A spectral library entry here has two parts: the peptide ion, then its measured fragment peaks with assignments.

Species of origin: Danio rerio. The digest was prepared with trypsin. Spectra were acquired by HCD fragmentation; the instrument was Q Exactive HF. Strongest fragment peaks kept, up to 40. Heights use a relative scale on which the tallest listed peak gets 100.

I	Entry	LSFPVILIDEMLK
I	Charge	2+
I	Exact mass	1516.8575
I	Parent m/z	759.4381
# ProductMz | RelativeIntensity | Annotation
110.072 | 21.4 | 
120.081 | 100.0 | Imm-F
129.103 | 28.1 | y1-H2O+
130.087 | 8.2 | y1-NH3+
136.076 | 16.8 | 
147.114 | 11.9 | y1+
159.092 | 12.1 | 
159.114 | 6.3 | 
169.134 | 25.6 | int PV-CO
173.129 | 9.2 | a2+
175.119 | 11.1 | 
178.053 | 7.2 | 
183.114 | 5.6 | b2-H2O+
183.149 | 5.5 | 
184.074 | 4.9 | 
185.165 | 6.2 | 
187.109 | 6.5 | 
187.145 | 5.8 | 
197.129 | 26.7 | int PV
199.182 | 7.2 | int IL-CO
200.140 | 5.5 | 
201.124 | 11.3 | b2+
215.139 | 5.2 | 
227.176 | 6.4 | int IL
245.130 | 5.4 | int FP
301.438 | 7.4 | 
310.214 | 12.0 | int PVI
330.181 | 10.0 | b3-H2O+
423.297 | 8.8 | int PVIL
506.271 | 5.0 | 
520.281 | 5.6 | y4+
585.846 | 14.8 | y10++
635.308 | 9.7 | y5+
747.382 | 5.4 | 
748.390 | 17.2 | y6+
861.478 | 25.6 | y7+
974.560 | 44.3 | y8+
975.551 | 12.6 | 
1073.631 | 13.4 | y9+
1170.685 | 45.5 | y10+
Assignment confidence: very high

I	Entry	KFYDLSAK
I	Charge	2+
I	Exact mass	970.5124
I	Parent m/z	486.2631
# ProductMz | RelativeIntensity | Annotation
110.072 | 4.2 | 
120.081 | 14.8 | Imm-F
129.103 | 100.0 | y1-H2O+
130.087 | 15.4 | y1-NH3+
136.076 | 7.2 | Imm-Y
147.077 | 6.6 | 
147.113 | 24.2 | y1+
169.134 | 9.6 | 
175.119 | 9.7 | 
197.129 | 6.4 | 
199.181 | 6.3 | 
201.124 | 3.6 | y2-NH3+
218.150 | 11.2 | y2+
227.176 | 9.5 | 
231.149 | 10.0 | 
259.144 | 5.0 | b2-NH3+
260.161 | 11.6 | 
276.171 | 4.6 | b2+
283.145 | 3.3 | 
305.183 | 17.1 | y3+
347.193 | 3.3 | 
369.178 | 5.2 | b6-NH3++
371.243 | 5.3 | 
418.267 | 20.7 | y4+
426.167 | 11.1 | int FYD
436.718 | 12.7 | 
477.752 | 17.1 | p-NH3++
517.280 | 4.8 | 
533.295 | 11.3 | y5+
537.239 | 4.3 | b4-NH3+
554.258 | 5.5 | b4+
559.348 | 3.5 | 
667.350 | 4.2 | b5+
676.305 | 9.9 | 
678.351 | 3.5 | y6-H2O+
696.357 | 46.3 | y6+
775.377 | 6.9 | 
825.422 | 5.5 | b7+
843.426 | 62.1 | y7+
872.429 | 4.0 | 
Assignment confidence: very high

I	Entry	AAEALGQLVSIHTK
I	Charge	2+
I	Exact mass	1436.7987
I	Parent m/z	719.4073
# ProductMz | RelativeIntensity | Annotation
110.071 | 31.7 | Imm-H
115.087 | 24.1 | a2+
120.081 | 28.7 | 
129.102 | 44.9 | y1-H2O+
133.043 | 16.5 | 
136.076 | 32.3 | 
143.082 | 40.2 | b2+
147.113 | 17.2 | y1+
169.134 | 21.0 | 
175.119 | 32.7 | 
199.144 | 22.8 | 
201.088 | 21.9 | int AE
214.001 | 68.0 | 
215.139 | 18.2 | 
221.103 | 28.4 | 
272.125 | 64.5 | b3+
276.167 | 22.9 | 
301.451 | 16.9 | 
302.099 | 19.2 | 
343.162 | 52.5 | b4+
385.218 | 46.3 | y3+
428.247 | 18.3 | int QLVS
441.248 | 14.8 | 
570.277 | 16.7 | 
585.332 | 33.6 | y5+
648.301 | 14.6 | 
649.310 | 19.8 | 
655.390 | 31.5 | 
684.401 | 38.8 | y6+
727.359 | 16.8 | 
762.394 | 16.8 | 
797.487 | 34.6 | y7+
832.434 | 31.2 | 
833.437 | 53.7 | 
931.496 | 18.0 | 
932.506 | 22.3 | 
982.571 | 100.0 | y9+
1034.511 | 18.1 | 
1095.637 | 20.9 | y10+
1096.656 | 26.3 | 
Assignment confidence: very high

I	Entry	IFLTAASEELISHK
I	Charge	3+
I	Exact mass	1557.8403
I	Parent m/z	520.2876
# ProductMz | RelativeIntensity | Annotation
110.072 | 20.2 | Imm-H
120.081 | 100.0 | Imm-F
129.102 | 35.7 | y1-H2O+
130.086 | 11.0 | y1-NH3+
136.076 | 32.5 | 
145.097 | 12.2 | int TA-CO
147.113 | 16.7 | y1+
169.134 | 11.1 | 
173.092 | 11.6 | int TA
175.072 | 9.0 | 
175.119 | 22.2 | 
187.145 | 55.1 | int LT-CO
197.129 | 24.8 | int LT-H2O
201.123 | 12.1 | int IS
215.139 | 73.3 | int LT
225.100 | 11.6 | int SH
233.165 | 65.9 | a2+
261.161 | 32.1 | b2+
268.167 | 14.1 | 
279.098 | 9.2 | 
284.104 | 11.5 | 
284.173 | 11.1 | y2+
299.064 | 11.1 | 
300.063 | 12.5 | 
301.424 | 10.9 | 
356.721 | 26.3 | 
371.204 | 22.1 | y3+
507.268 | 11.5 | y9++
542.785 | 11.5 | y10++
567.291 | 9.4 | 
593.317 | 12.7 | y11++
690.370 | 9.3 | 
712.435 | 92.4 | 
825.519 | 23.5 | 
837.430 | 8.8 | y7-H2O+
942.485 | 27.8 | y8+
1013.521 | 16.4 | y9+
1014.539 | 9.1 | 
1084.558 | 12.6 | y10+
1185.609 | 18.4 | y11+
Assignment confidence: very high